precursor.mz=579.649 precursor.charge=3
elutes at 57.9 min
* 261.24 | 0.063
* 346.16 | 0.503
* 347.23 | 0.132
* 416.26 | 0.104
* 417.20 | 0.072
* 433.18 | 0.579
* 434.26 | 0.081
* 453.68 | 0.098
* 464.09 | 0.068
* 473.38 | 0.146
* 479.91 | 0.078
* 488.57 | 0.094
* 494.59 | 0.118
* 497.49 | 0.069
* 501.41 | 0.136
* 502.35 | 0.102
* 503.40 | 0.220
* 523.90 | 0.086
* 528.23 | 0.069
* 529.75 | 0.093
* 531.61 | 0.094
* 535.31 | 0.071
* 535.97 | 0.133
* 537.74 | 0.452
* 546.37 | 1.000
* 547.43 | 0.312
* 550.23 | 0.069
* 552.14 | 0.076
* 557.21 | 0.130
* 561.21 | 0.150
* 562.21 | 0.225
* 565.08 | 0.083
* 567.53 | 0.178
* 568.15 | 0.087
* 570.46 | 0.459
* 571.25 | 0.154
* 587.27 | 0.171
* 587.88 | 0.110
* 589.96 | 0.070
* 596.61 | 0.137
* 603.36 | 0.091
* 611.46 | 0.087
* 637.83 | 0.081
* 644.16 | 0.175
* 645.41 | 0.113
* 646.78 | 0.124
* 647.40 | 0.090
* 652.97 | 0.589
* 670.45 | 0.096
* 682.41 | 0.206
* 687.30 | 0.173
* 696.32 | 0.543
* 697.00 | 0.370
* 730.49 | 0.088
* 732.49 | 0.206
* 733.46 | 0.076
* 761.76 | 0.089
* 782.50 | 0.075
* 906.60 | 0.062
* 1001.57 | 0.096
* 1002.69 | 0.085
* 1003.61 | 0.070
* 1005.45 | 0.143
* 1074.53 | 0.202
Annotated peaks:
mz,ion
346.16,y3
416.26,y8(2+) or y4-NH3
433.18,y4
434.26,y4 M+1
453.68,b9(2+)
501.41,y10(2+)
503.40,b10(2+)
528.23,y5-H2O
537.74,b11-H2O(2+)
546.37,y5
547.43,y5 M+1
587.27,b12-H2O(2+)
596.61,b12(2+)
645.41,y6
652.97,b13(2+)
696.32,b14(2+)
732.49,y7
733.46,y7 M+1
906.60,b9
1001.57,y10
1005.45,b10
1074.53,b11-H2O
Matches: {"AIEDHGLVAVSVLSGNR": "90%"}
Formula: C74H125N23O25
Share of listed intensity explained: 54%
Bond coverage: 7 of 16
From protein: Aconitate hydratase A (HDF16_003091, A0A7W7ZEM4)
Precursor neutral mass: 1735.925 Da
Residues the ladder does not order: A1-L7, V8-A9, G15-R17

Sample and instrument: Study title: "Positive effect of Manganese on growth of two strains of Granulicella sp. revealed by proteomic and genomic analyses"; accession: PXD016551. Sampled organism(s): Granulicella sp. Recorded for this sample: strain: WH15; genome: CP042596; material: cells (cytosolic protein extract); time: day 4 of growth; medium: PSYL5 medium. Proteolysis: trypsin. Tandem mass spectra were obtained on LTQ Orbitrap Velos by means of CID fragmentation. Fragment tolerance: 0.5 m/z.